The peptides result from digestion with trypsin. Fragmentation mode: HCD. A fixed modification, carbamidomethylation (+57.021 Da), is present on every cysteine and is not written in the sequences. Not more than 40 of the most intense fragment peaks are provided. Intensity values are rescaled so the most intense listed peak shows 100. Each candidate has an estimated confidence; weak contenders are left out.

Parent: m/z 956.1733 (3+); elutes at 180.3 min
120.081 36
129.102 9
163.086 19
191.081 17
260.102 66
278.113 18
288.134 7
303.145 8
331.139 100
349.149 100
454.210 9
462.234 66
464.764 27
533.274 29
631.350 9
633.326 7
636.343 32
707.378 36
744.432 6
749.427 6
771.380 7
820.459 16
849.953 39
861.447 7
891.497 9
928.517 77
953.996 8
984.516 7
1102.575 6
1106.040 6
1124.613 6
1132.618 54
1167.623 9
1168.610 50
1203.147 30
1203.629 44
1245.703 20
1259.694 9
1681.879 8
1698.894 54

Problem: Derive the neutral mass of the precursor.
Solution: Using (m/z − 1.00728) × 3, the mass is 2865.498 Da.

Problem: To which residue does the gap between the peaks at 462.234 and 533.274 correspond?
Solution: Observed difference: 71.040. Matching residue: alanine (A). Residue mass: 71.037.

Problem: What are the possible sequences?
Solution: (+43.01)-FSAIASQLVHAPPMQLGFPSLHSFIK
Confidence: 99%
Lower-ranked matches: n/a

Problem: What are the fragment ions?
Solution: Imm-F 120.081; y1-H2O 129.102; a1 163.086; b1 191.081; b2-H2O 260.102; b2 278.113; b3-H2O 331.139; b3 349.149; internal-PPMQ 454.210; b4 462.234; y8(2+) 464.764; b5 533.274; y5 631.350; b12(2+) 633.326; y6 744.432; y15(2+) 849.953; b8 861.447; y8 928.517; y17(2+) 953.996; y10 1132.618; y21(2+) 1167.623; b11 1168.610; y22(2+) 1203.147; y11 1245.703; y23(2+) 1259.694; y15-NH3 1681.879; y15 1698.894

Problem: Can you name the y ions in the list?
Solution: y5, y6, y8, y10, y11, y15, y17, y21, y22 and y23.

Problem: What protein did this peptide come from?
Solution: Kinesin-like protein KIF20A (KIF20A, O95235), residues 500 to 525.